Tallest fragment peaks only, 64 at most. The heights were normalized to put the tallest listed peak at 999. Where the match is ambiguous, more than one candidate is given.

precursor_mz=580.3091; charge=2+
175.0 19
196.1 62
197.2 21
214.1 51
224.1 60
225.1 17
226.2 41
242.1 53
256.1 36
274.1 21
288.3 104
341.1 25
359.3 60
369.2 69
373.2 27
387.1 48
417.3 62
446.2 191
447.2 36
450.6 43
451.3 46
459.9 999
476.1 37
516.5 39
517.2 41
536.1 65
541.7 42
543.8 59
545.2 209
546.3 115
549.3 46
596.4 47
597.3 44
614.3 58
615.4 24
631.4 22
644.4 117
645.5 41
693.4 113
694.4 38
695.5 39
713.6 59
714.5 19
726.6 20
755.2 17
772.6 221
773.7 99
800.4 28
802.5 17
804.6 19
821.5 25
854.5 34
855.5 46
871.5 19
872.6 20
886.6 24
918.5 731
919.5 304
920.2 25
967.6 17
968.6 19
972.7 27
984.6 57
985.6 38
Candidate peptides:
1. (+26)-ENFINELVR - weak, 40%
2. EEKEEARLR - very weak, 30%
Another sequence also explains some of the peaks.
Marked peaks (top candidate):
| m/z | ion |
|---|---|
| 242.1 | a2+ |
| 417.3 | b3+ |
| 446.2 | y7++ |
| 516.5 | y4+ |
| 644.4 | b5+ |
| 645.5 | b5+ isotope |
| 872.6 | y7-H2O+ |
| 886.6 | b7+ |
| 967.6 | b8-H2O+ |
| 968.6 | b8-NH3+ |

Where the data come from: Species of origin: Arabidopsis thaliana. The proteins were cleaved with trypsin. Note that the instrument was LTQ Orbitrap Velos. Fragment m/z values are accurate only to about 0.5.